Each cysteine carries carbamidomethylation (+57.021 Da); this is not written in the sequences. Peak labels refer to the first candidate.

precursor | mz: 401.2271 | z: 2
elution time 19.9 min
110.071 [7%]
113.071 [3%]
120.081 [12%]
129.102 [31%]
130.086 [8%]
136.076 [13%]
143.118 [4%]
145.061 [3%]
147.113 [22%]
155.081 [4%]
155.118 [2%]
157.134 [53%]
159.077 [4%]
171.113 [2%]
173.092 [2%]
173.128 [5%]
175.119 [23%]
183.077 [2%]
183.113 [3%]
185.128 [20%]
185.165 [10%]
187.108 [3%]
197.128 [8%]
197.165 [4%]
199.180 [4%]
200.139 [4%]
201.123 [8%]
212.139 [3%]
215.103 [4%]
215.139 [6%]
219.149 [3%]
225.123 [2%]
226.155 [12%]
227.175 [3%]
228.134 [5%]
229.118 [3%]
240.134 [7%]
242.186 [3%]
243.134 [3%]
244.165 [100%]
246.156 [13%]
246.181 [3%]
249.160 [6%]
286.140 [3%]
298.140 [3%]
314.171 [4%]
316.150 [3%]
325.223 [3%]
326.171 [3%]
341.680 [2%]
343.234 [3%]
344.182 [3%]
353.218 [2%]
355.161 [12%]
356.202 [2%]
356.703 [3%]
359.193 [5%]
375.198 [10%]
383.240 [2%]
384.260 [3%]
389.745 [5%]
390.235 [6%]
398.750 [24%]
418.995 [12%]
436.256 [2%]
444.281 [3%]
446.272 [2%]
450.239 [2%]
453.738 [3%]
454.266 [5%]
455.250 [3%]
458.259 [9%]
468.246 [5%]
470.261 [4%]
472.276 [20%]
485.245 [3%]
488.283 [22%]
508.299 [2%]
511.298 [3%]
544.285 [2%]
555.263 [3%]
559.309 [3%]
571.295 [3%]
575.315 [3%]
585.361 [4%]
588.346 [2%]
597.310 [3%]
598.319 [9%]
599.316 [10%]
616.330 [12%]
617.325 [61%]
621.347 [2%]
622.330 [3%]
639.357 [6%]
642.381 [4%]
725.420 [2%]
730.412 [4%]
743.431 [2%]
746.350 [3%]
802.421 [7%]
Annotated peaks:
| m/z | ion |
|---|---|
| 175.119 | y1 |
| 246.156 | y2 |
| 375.198 | y3 |
| 488.283 | y4 |
| 617.325 | y5 |
| 730.412 | y6 |
| 185.128 | b2 |
| 314.171 | b3 |
| 599.316 | y5-H2O |
| 356.703 | y6-H2O(2+) |
| 157.134 | a2 |
Best match: ALELEAR - 99%
Chemical formula: C34H60N10O12
Calculated monoisotopic mass: 800.4392 Da
Precursor error: +0.5 ppm
Bond coverage: 6 of 6
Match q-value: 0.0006
Source protein: Tumor necrosis factor alpha-induced protein 2 (TNFAIP2, Q03169)
Residues: 335-341
Protein's organism: Homo sapiens
Precursor neutral mass: 800.440 Da
Residues the ladder does not order: none
Probable co-eluting peptide: KLTELGTVDPK (3+, m/z 400.90): y1 147.113, b2 242.186, y2 244.165, b3 343.234, y3 359.193, y4 458.259, b4 472.276, y5 559.309, b5 585.361, y6 616.330, b6 642.381, b7 743.431

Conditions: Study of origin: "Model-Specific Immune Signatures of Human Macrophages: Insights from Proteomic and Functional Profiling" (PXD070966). This sample is of Homo sapiens origin. Experimental condition: material: PBMC-derived macrophages; treatment: IFN-gamma; dose: 10 ng/mL; time: 48 h; medium: RPMI-1640 with 5% human serum and M-CSF. Peptides were generated by digestion with trypsin. Mass spectrometer Orbitrap Exploris 480, fragmentation HCD.